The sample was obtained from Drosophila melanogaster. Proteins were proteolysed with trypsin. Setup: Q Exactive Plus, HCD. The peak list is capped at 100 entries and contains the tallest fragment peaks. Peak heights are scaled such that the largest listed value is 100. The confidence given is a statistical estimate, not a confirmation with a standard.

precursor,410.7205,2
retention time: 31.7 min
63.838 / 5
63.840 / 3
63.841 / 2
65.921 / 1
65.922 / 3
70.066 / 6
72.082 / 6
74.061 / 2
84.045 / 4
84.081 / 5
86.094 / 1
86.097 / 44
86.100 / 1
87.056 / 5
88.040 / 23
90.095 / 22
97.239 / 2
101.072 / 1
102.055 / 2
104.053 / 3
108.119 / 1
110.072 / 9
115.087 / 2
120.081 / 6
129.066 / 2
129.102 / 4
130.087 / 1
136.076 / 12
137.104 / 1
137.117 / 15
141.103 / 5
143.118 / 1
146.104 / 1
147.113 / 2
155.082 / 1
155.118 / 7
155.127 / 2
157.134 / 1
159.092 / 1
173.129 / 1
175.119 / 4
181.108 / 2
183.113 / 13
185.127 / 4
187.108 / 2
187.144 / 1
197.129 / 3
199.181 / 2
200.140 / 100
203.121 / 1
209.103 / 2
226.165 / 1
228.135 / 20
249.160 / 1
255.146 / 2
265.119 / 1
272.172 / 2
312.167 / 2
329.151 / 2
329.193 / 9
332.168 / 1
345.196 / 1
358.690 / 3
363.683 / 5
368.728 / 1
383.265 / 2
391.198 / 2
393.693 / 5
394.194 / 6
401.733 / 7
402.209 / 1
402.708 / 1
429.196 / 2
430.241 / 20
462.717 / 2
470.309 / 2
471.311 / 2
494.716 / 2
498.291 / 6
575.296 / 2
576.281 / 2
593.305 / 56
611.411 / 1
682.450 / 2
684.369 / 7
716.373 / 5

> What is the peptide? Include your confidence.
1. NIYTGPR (firm, 98%)

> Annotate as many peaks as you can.
70.07 → P immonium
74.06 → T immonium
86.10 → L/I immonium
87.06 → a1
136.08 → Y immonium
155.08 → int. GP
175.12 → y1
200.14 → a2
228.14 → b2
255.15 → y2-NH3
265.12 → int. YT
272.17 → y2
312.17 → y3-NH3
329.19 → y3
391.20 → b3
402.21 → parent-NH3++
430.24 → y4
575.30 → y5-H2O
576.28 → y5-NH3
593.31 → y5

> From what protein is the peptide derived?
Large subunit GTPase 1 homolog (Ns3, Q9W590), residues 326 to 332.